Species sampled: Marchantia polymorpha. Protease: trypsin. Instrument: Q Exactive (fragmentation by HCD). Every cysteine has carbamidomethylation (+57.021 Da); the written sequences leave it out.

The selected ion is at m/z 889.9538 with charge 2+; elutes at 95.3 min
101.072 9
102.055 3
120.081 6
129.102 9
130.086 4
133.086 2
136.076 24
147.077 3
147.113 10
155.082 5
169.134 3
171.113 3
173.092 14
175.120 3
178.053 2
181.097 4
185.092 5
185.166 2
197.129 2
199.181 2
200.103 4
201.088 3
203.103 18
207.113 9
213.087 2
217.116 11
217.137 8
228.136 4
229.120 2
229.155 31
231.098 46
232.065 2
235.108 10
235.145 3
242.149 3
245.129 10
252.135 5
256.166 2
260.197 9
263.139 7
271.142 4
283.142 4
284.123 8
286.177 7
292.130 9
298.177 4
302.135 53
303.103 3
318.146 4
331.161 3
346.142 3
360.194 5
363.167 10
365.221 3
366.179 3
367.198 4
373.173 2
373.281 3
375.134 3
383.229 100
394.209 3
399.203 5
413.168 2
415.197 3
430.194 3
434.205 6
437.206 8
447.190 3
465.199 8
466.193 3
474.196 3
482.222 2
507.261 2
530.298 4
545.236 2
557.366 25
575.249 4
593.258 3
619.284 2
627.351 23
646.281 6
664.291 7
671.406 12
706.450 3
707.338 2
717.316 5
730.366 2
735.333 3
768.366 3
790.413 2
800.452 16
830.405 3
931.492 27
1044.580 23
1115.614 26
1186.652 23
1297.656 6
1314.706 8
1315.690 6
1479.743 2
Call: TEAYQAALMENPSLIK (99%)
PTMs: none
Calculated monoisotopic mass: 1777.8920 Da
Error: +0.6 ppm
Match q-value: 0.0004
Fragment annotation: 147.11 -> y1, 260.20 -> y2, 373.28 -> y3, 557.37 -> y5, 671.41 -> y6, 800.45 -> y7, 931.49 -> y8, 1044.58 -> y9, 1115.61 -> y10, 1186.65 -> y11, 1314.71 -> y12, 231.10 -> b2, 302.14 -> b3, 465.20 -> b4, 593.26 -> b5, 664.29 -> b6, 735.33 -> b7, 129.10 -> y1-H2O, 130.09 -> y1-NH3, 213.09 -> b2-H2O, 284.12 -> b3-H2O, 447.19 -> b4-H2O, 575.25 -> b5-H2O, 646.28 -> b6-H2O, 717.32 -> b7-H2O, 830.41 -> b8-H2O, 203.10 -> a2, 437.21 -> a4, 707.34 -> a7, 173.09 -> EA-CO internal, 185.09 -> PS internal, 200.10 -> QA internal, 201.09 -> EA internal, 207.11 -> AY-CO internal, 235.11 -> AY internal, 256.17 -> AAL internal, 271.14 -> QAA internal, 292.13 -> YQ internal, 298.18 -> PSL internal, 363.17 -> AYQ internal, 375.13 -> MEN internal, 434.21 -> AYQA internal, 101.07 -> imm Q, 102.06 -> imm E, 136.08 -> imm Y